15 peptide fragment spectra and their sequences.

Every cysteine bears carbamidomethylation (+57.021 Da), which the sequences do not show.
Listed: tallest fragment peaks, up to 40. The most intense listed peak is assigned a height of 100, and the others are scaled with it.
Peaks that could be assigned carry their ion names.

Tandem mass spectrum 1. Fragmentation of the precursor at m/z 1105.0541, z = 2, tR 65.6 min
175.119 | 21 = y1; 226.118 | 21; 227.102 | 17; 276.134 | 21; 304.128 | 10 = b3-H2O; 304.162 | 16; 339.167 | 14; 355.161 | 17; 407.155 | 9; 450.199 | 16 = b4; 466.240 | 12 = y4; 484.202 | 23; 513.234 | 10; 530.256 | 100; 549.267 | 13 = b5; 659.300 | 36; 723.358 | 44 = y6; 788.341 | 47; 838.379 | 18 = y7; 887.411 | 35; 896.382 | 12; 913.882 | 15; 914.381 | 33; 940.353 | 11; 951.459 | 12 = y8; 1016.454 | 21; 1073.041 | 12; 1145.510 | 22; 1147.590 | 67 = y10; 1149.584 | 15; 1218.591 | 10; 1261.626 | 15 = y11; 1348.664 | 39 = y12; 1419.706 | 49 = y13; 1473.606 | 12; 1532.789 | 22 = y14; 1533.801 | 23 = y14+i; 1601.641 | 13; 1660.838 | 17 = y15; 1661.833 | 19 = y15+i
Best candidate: SSFQVQLASNPVLDAWYGAR
Chance of being right: 0.99
Modifications: none; Formula: C100H149N27O30; Error: -1.2 ppm; Explained intensity: 42%; Cleavages seen: 12 of 19; Protein: Actin-related protein 5 (ACTR5, Q9H9F9); Precursor neutral mass: 2208.094 Da

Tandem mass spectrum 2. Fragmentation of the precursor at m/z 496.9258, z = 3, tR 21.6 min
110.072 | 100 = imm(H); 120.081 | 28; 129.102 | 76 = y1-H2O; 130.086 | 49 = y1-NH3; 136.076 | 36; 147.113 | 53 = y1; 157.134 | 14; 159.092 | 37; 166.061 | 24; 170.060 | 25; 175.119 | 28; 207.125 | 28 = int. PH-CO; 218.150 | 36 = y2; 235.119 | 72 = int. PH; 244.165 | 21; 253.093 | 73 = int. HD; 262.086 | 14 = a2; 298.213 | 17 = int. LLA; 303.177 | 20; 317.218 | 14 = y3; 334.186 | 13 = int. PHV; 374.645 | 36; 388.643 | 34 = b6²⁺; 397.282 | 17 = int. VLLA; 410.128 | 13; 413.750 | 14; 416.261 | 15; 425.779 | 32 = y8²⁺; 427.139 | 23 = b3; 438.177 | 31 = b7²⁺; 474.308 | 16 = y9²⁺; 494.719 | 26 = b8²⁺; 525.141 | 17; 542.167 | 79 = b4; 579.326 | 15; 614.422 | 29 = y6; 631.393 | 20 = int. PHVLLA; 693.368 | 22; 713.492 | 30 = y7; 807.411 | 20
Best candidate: CEHDPHVLLAVAK
Chance of being right: 0.99
Modifications: only the fixed ones; Formula: C65H105N19O19S; Error: +0.1 ppm; Explained intensity: 70%; Cleavages seen: 9 of 12; Protein: Pre-mRNA-processing factor 6 (PRPF6, O94906); Precursor neutral mass: 1487.756 Da

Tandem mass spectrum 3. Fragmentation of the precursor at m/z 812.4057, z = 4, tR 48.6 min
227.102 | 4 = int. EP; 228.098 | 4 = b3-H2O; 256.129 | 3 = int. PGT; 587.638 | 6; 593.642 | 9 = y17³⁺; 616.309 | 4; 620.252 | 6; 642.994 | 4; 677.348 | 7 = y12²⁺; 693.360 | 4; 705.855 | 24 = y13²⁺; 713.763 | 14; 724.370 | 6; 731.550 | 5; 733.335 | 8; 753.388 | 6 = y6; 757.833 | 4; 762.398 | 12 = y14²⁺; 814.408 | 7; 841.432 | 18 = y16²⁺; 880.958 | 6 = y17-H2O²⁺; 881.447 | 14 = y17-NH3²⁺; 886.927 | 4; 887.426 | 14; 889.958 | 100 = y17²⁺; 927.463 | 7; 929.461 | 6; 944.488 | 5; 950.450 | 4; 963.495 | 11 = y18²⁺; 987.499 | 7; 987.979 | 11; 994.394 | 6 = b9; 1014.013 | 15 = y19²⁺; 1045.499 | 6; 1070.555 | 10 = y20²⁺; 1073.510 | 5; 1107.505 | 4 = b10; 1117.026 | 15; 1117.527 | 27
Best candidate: GTSEPEYTEILTFPGTLGSQASARPCAHLR
Chance of being right: 0.90
Modifications: only the fixed ones; Formula: C140H220N40O47S; Error: +5.0 ppm; Explained intensity: 58%; Cleavages seen: 10 of 29; Protein: Autophagy-related protein 2 homolog A (ATG2A, Q2TAZ0); Precursor neutral mass: 3245.594 Da

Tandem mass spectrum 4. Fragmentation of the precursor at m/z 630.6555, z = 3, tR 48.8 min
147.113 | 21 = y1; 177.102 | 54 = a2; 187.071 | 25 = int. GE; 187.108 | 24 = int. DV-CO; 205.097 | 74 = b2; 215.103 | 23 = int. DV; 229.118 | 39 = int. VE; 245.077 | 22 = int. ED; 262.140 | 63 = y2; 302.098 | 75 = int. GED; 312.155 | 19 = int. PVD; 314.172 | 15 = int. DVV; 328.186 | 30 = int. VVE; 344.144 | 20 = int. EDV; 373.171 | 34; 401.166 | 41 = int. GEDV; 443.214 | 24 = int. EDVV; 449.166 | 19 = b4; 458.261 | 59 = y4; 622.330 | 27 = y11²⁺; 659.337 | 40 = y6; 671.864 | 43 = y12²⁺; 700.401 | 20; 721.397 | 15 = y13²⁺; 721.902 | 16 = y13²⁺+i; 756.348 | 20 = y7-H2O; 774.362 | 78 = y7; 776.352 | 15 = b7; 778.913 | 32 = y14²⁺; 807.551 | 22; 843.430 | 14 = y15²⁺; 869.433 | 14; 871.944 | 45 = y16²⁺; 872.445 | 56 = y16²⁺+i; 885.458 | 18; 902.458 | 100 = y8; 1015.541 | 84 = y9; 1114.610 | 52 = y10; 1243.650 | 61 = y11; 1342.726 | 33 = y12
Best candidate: FGEDVVEVIKDSNPVDK
Chance of being right: 0.99
Modifications: none; Formula: C83H132N20O30; Error: +1.5 ppm; Explained intensity: 93%; Cleavages seen: 14 of 16; Protein: Dedicator of cytokinesis protein 7 (DOCK7, Q96N67); Precursor neutral mass: 1888.945 Da

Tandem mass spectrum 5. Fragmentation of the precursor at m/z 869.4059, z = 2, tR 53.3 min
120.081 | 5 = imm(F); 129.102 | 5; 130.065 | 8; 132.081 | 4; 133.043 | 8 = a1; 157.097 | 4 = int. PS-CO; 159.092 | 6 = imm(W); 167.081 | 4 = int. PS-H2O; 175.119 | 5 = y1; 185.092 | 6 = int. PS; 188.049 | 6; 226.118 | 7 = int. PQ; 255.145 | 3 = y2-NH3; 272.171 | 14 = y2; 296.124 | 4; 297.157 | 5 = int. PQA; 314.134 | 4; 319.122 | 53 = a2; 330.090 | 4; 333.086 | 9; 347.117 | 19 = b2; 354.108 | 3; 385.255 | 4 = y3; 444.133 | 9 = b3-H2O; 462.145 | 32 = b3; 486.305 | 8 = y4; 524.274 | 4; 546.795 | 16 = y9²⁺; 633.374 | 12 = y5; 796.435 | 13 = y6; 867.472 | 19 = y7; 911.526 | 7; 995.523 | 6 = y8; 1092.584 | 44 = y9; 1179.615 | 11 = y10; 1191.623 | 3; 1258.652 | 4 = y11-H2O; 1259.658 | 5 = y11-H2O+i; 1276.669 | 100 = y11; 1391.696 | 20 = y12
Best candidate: CWDPSPQAYFTLPR
Chance of being right: 0.99
Modifications: only the fixed ones; Formula: C80H112N20O22S; Error: -0.5 ppm; Explained intensity: 88%; Cleavages seen: 12 of 13; Protein: Segment polarity protein dishevelled homolog DVL-2 (DVL2, O14641); Precursor neutral mass: 1736.797 Da

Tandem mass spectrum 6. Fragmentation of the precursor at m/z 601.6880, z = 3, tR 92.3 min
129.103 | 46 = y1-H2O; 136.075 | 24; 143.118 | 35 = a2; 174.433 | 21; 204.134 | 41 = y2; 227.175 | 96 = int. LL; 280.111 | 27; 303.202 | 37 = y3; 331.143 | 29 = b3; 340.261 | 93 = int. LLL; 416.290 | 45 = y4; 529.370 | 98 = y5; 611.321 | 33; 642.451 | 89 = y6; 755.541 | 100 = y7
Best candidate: GICFLTDQLLLILVGK
Chance of being right: 0.90
Modifications: only the fixed ones; Formula: C84H143N19O22S; Error: +2.5 ppm; Explained intensity: 87%; Cleavages seen: 7 of 15; Protein: WD repeat and coiled-coil-containing protein (WDCP, Q9H6R7); Precursor neutral mass: 1802.042 Da

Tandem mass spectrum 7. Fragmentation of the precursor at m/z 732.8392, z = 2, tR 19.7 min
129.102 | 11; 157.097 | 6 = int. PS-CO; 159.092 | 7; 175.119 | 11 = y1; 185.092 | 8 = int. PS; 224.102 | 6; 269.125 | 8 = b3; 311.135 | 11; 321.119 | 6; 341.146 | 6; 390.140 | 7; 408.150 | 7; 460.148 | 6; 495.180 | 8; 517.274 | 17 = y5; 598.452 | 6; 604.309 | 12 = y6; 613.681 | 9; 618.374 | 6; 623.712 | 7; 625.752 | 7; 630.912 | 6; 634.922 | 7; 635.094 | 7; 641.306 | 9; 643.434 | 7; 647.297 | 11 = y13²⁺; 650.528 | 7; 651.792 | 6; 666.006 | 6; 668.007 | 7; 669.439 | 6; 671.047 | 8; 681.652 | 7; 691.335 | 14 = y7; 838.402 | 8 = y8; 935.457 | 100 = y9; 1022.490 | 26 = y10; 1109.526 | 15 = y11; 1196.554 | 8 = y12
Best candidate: NGPSSSPFSSPASSR
Chance of being right: 0.99
Modifications: none; Formula: C60H93N19O24; Error: -0.2 ppm; Explained intensity: 56%; Cleavages seen: 10 of 14; Precursor neutral mass: 1463.664 Da

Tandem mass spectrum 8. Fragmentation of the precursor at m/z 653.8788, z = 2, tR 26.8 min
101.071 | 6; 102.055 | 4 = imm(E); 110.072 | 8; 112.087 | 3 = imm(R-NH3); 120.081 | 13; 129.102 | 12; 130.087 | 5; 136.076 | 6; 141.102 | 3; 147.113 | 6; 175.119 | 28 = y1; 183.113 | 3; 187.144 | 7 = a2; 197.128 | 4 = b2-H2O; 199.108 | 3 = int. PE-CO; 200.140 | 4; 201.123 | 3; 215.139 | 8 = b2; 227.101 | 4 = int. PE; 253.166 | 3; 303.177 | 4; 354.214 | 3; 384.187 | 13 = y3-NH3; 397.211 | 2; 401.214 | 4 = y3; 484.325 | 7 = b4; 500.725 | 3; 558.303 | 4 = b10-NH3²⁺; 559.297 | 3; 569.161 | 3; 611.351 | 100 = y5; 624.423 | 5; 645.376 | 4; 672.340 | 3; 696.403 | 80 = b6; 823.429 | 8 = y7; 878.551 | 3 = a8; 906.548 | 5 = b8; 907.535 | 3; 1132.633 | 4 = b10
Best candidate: ITLRPDPLPER
Chance of being right: 0.99
Modifications: none; Formula: C58H99N17O17; Error: +2.0 ppm; Explained intensity: 74%; Cleavages seen: 5 of 10; Protein: YLP motif-containing protein 1 (YLPM1, P49750); Precursor neutral mass: 1305.743 Da

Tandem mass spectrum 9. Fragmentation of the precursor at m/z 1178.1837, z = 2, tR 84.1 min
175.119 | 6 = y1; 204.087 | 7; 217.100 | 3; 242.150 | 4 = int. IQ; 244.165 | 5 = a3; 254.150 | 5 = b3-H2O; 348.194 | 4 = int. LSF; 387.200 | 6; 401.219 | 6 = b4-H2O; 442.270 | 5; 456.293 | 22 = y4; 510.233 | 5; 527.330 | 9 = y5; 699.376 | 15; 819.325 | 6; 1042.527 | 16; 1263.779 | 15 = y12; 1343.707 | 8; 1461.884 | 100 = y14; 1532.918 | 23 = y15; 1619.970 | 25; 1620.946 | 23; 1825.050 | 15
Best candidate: ALSFLGFSAPTPIQALTLAPAIR
Chance of being right: 0.90
Modifications: none; Formula: C111H179N27O29; Error: +7.1 ppm; Explained intensity: 60%; Cleavages seen: 6 of 22; Protein: ATP-dependent RNA helicase DDX24 (DDX24, Q9GZR7); Precursor neutral mass: 2354.353 Da

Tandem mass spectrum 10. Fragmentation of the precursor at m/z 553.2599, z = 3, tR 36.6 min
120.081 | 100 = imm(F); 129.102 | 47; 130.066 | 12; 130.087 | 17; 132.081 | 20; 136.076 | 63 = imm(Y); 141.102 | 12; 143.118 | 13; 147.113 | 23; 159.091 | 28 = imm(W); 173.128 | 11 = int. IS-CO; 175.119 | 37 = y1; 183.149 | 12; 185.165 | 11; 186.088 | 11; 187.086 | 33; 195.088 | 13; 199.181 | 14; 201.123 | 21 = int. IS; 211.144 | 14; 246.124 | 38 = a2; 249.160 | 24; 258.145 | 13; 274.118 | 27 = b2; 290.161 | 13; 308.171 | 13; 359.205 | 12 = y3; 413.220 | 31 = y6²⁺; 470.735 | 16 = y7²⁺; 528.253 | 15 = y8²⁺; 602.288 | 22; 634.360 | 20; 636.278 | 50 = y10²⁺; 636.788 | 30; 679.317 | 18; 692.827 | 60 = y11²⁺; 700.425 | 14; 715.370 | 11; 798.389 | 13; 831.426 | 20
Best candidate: SWISEDDFYRPSR
Chance of being right: 0.99
Modifications: none; Formula: C74H104N20O24; Error: +2.8 ppm; Explained intensity: 52%; Cleavages seen: 7 of 12; Protein: Pleckstrin homology domain-containing family M member 1 (PLEKHM1, Q9Y4G2); Precursor neutral mass: 1656.758 Da

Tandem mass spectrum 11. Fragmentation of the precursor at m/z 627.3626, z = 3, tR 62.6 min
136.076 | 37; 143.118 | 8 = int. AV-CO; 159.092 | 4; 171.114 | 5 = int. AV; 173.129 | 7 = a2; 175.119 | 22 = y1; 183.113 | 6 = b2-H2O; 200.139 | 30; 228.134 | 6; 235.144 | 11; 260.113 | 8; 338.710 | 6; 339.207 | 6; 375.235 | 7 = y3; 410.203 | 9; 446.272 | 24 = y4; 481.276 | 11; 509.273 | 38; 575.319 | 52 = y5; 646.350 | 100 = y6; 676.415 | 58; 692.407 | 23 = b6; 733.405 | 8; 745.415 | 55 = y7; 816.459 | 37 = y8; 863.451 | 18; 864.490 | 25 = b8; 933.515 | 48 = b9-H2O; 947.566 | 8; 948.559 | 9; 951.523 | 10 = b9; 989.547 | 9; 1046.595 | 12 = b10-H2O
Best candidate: SILHQLTASLAVAEASLR
Chance of being right: 0.99
Modifications: none; Formula: C82H142N24O26; Error: +7.0 ppm; Explained intensity: 61%; Cleavages seen: 10 of 17; Protein: Serine/threonine-protein kinase haspin (HASPIN, Q8TF76); Precursor neutral mass: 1879.066 Da

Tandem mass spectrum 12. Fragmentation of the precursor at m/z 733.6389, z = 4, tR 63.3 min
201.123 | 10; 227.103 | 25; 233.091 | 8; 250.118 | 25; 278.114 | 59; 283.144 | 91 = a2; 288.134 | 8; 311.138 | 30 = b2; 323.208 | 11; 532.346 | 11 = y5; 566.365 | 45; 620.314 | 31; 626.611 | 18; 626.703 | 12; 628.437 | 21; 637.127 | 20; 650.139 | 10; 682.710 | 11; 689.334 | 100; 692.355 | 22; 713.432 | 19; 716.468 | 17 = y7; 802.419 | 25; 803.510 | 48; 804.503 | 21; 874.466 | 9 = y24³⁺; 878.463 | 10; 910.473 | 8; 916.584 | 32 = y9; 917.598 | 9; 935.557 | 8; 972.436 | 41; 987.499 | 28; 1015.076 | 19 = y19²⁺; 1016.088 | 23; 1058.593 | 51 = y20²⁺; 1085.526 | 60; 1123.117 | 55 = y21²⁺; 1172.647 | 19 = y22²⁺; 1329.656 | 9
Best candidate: FYYNVESCGSLRPETIVLSALSGLKK
Chance of being right: 0.90
Modifications: only the fixed ones; Formula: C132H211N33O40S; Error: +1.8 ppm; Explained intensity: 31%; Cleavages seen: 8 of 25; Protein: DNA-directed RNA polymerase II subunit RPB3 (POLR2C, P19387); Precursor neutral mass: 2930.526 Da

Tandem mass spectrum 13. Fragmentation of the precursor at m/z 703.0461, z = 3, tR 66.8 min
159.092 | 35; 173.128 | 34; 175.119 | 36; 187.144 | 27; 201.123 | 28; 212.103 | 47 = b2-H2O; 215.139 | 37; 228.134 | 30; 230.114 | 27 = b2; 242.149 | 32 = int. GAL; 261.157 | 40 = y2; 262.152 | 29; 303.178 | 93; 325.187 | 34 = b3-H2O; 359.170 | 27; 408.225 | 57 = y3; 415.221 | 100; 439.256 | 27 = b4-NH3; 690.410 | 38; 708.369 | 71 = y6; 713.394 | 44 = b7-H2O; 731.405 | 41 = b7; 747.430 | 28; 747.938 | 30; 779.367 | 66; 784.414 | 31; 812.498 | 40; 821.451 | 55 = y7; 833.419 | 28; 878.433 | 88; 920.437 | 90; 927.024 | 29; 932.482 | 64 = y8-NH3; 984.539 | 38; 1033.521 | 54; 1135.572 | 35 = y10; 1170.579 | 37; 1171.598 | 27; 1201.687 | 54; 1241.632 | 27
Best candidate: QTLLFGALQDAQINSVFNK
Chance of being right: 0.90
Modifications: none; Formula: C95H151N25O29; Error: +2.6 ppm; Explained intensity: 33%; Cleavages seen: 7 of 18; Protein: U3 small nucleolar RNA-associated protein 25 homolog (UTP25, Q68CQ4); Precursor neutral mass: 2106.116 Da

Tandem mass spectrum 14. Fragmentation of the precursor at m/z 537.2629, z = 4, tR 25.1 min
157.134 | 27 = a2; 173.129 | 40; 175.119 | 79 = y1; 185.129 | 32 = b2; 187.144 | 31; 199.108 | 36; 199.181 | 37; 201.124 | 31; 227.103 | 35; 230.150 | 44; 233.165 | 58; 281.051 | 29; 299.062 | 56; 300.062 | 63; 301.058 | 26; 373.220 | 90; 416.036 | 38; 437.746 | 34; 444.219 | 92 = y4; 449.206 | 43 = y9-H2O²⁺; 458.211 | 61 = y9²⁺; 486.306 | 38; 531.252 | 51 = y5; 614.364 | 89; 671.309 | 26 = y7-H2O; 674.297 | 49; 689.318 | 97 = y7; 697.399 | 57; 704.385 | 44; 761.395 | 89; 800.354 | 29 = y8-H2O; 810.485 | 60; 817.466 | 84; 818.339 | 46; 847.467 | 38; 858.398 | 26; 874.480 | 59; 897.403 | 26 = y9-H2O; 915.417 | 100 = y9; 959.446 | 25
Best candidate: LASTAVESAGVSSAPEGTSPGDR
Chance of being right: 0.90
Modifications: none; Formula: C87H144N26O37; Error: +1.8 ppm; Explained intensity: 33%; Cleavages seen: 6 of 22; Protein: Coiled-coil domain-containing protein 8 (CCDC8, Q9H0W5); Precursor neutral mass: 2145.022 Da

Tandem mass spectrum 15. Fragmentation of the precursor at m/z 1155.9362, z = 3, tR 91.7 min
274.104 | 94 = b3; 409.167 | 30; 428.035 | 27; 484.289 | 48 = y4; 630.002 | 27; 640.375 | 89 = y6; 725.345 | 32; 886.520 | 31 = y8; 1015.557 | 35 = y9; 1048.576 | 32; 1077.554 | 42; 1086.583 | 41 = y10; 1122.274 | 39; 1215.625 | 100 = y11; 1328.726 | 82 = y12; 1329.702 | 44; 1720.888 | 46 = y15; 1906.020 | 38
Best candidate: TGDYPSLSATDIQVLALTYQLEAEFVGVSHLK
Chance of being right: 0.90
Modifications: none; Formula: C157H245N37O51; Error: +4.4 ppm; Explained intensity: 65%; Cleavages seen: 9 of 31; Protein: RNA-binding protein NOB1 (NOB1, Q9ULX3); Precursor neutral mass: 3464.787 Da

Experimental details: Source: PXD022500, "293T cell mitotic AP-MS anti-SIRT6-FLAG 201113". The sample analysed here came from Homo sapiens. Experimental condition: strain: HEK293T; material: cells; treatment: paclitaxel (mitotic arrest); time: mitosis; medium: DMEM with 10% fetal bovine serum; extract: anti-FLAG immunoprecipitation, in-gel digest. Protein cleavage by trypsin. Which instrument and fragmentation? Q Exactive HF and HCD.